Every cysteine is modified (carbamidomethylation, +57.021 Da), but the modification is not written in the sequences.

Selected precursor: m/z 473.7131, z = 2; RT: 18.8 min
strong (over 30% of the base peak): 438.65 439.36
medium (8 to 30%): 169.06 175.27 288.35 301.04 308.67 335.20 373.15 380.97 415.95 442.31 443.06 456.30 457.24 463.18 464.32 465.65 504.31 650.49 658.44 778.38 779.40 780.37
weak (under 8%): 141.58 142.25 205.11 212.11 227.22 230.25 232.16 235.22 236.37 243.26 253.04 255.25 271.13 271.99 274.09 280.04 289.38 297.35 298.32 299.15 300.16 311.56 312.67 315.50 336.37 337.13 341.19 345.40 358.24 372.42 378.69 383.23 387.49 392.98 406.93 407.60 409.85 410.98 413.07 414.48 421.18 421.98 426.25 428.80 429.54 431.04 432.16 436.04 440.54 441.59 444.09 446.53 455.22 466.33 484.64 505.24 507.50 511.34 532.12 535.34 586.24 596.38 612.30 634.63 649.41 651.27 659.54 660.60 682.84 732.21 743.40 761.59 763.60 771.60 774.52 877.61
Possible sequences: {"APEWQCR": "98%"}
Modifications: only the fixed ones | Calculated mass: 945.4127 Da | Precursor error: -1.1 ppm | Matched intensity: 31% | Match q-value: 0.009 | Residues whose order the peaks leave open: none
Ion assignments: 169.06 b(2) | 175.27 y(1) | 298.32 b(3) | 335.20 y(2) | 438.65 y(6)^2+ | 456.30 a(4) | 463.18 y(3) | 464.32 y(3) isotope | 466.33 b(4)-18 | 612.30 b(5) | 649.41 y(4) | 778.38 y(5)

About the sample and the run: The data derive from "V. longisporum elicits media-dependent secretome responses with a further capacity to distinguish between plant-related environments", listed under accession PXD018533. Source species: Verticillium longisporum. The study compares the secreted proteins (exoproteome) of the vascular plant pathogen Verticillium longisporum grown in different media, including non-plant media, pectin-rich simulated xylem medium and xylem sap extracted from Brassica napus. Pre-grown mycelium was shifted into each medium for four days, and supernatant proteins were analysed by gel-based label-free LC-MS/MS. The sample: strain: Vl43; material: culture supernatant (exoproteome); medium: simulated xylem medium; time: 4 days in test medium after 4 days pre-culture. Enzyme used for proteolysis: trypsin. Acquired on LTQ Orbitrap Velos with CID. Fragment tolerance: 0.5 m/z.